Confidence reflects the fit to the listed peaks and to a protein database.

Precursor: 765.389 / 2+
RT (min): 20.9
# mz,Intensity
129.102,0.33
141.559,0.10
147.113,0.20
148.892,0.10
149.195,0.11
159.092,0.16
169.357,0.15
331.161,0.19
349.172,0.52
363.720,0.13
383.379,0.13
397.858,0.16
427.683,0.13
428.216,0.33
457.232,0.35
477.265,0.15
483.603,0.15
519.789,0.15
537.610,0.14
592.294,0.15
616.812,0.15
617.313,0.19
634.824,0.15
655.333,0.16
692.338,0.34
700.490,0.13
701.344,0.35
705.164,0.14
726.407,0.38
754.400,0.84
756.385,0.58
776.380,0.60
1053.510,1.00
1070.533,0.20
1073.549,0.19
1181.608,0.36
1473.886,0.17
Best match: WNRPTVPSDKSDK
Match confidence: very high
PTMs: none | Molecular formula: C66H104N20O22 | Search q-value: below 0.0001 | Taxon: Flavobacterium johnsoniae
Explained peaks: 129.102: y1-H2O, 147.113: y1, 159.092: Imm-W, 331.161: y3-H2O, 349.172: y3, 428.216: PSDK internal, 457.232: b3, 477.265: y4, 592.294: y5, 634.824: b11(2+), 655.333: b5, 692.338: b12(2+), 726.407: a6, 754.400: b6, 756.385: precursor-H2O(2+), 776.380: y7, 1053.510: b9, 1073.549: y10, 1181.608: b10

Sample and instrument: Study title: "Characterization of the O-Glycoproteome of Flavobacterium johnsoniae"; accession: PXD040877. The sample is from Flavobacterium johnsoniae UW101. Sample conditions: strain: UW101; extract: SDS-PAGE gel bands, trypsin digest. The sample was digested using trypsin. The experiment used Orbitrap Fusion Lumos as its mass spectrometer.